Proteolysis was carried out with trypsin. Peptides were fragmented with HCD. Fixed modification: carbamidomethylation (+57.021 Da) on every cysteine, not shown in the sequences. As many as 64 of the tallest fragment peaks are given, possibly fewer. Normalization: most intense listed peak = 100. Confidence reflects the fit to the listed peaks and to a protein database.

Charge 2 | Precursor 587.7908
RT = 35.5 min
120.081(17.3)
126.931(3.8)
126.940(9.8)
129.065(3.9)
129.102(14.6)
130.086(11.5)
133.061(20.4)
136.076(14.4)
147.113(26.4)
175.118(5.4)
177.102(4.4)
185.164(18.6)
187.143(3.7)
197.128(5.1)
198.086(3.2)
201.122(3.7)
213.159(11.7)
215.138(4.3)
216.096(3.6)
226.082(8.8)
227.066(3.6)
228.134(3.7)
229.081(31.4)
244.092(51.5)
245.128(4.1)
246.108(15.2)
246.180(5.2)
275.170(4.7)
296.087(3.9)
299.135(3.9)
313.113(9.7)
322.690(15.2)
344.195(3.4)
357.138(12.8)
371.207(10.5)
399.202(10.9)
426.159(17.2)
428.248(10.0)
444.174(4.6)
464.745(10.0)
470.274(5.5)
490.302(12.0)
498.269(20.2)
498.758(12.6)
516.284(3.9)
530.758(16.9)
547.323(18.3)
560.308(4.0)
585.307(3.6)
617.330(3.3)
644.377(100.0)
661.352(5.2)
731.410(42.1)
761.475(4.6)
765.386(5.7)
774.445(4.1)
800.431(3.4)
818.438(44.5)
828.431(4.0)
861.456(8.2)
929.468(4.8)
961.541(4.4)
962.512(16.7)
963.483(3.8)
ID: (+42.01)-ADQSSPGPFVK
Posterior probability: 99%
PTMs: acetylation on the N-terminus | Theoretical neutral mass: 1173.5666 Da | Intensity explained: 63% | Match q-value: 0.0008 | Neutral mass: 1173.567 Da | Order not fixed by the main ion series: A1-D2, P8-F9
Peaks accounted for:
m/z 644.38: y6
m/z 244.09: internal-DQ
m/z 818.44: y8
m/z 731.41: y7
m/z 229.08: b2
m/z 147.11: y1
m/z 498.27: internal-PGPFV
m/z 547.32: y5
m/z 120.08: imm F
m/z 426.16: b4-H2O
m/z 322.69: y6 2+
m/z 129.10: y1-H2O
m/z 357.14: b3
m/z 490.30: y4
m/z 130.09: y1-NH3
m/z 399.20: internal-PGPF
m/z 464.75: y9-H2O 2+
m/z 246.18: y2
m/z 929.47: y9-NH3
m/z 444.17: b4
m/z 245.13: internal-PF
m/z 216.10: internal-QS
m/z 344.20: internal-PFV
m/z 800.43: y8-H2O
m/z 198.09: internal-QS-H2O